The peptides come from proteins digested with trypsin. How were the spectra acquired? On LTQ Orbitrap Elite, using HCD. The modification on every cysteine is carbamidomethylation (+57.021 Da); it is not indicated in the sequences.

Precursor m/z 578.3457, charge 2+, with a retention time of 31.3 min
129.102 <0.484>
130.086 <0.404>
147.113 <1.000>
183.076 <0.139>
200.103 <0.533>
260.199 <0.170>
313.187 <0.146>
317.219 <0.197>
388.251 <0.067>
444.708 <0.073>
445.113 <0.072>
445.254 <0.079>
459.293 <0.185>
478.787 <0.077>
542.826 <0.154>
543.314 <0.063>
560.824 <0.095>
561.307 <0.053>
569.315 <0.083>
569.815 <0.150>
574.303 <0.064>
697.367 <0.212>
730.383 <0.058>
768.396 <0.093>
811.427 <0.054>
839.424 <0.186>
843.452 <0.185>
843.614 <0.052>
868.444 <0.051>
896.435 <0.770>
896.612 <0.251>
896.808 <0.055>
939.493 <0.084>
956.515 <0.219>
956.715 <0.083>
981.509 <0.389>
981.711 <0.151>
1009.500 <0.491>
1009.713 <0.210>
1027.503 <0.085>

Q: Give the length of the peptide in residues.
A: The peptide is 11 residues long.

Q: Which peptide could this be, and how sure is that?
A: AQLLRDAAGLK 0.99

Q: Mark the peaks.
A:
- 147.113: y1
- 260.199: y2
- 317.219: y3
- 388.251: y4
- 459.293: y5
- 542.826: y10^2
- 200.103: b2
- 313.187: b3
- 129.102: y1-18
- 130.086: y1-17
- 183.076: b2-17